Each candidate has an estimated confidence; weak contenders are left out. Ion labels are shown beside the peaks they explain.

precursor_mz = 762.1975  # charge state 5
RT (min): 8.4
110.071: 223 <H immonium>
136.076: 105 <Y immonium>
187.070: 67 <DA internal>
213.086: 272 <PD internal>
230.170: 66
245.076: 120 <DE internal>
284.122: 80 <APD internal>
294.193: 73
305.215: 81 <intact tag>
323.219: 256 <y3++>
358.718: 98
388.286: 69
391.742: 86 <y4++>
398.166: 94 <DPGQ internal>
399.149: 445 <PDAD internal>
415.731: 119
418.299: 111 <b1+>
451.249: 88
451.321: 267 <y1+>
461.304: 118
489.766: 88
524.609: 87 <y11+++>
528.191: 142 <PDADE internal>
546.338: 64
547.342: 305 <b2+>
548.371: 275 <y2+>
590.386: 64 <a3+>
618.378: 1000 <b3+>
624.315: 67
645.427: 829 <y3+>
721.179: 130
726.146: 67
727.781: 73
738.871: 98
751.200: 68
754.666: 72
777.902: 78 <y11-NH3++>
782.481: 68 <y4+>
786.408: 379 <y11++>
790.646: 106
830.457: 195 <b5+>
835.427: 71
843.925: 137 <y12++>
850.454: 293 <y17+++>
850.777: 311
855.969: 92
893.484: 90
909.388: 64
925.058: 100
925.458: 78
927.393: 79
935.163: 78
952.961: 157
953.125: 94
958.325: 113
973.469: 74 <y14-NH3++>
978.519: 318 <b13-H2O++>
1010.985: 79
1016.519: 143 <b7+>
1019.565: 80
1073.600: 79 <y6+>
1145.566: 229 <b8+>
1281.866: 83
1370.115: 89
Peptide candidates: {"[TMTpro]-LEAPDADELPK[TMTpro]GEFDPGQDTYQHPPK[TMTpro]": 0.99}
PTMs: a TMTpro tag on the N-terminus, a TMTpro tag on K11 and a TMTpro tag on K26
Chemical formula: C152[13C]21H263N35[15N]6O54
Calculated mass: 3805.9621 Da
Intensity explained: 69%
Backbone bonds with an ion: 14 of 25
Protein match: Aconitate hydratase, mitochondrial (ACO2, Q99798)
Species: Homo sapiens
Order not fixed by the main ion series: P4-D5, A6-D7, P10-F14, P16-T20, Y21-Q22

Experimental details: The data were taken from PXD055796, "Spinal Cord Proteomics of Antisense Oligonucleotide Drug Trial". The material is from Homo sapiens. Conditions of this sample: run type: fraction series; material: spinal cord tissue; extract: high-pH reversed-phase peptide fraction; fraction: 60. The protein sample was treated with trypsin for digestion. Note that the data were acquired on Orbitrap Astral with HCD fragmentation.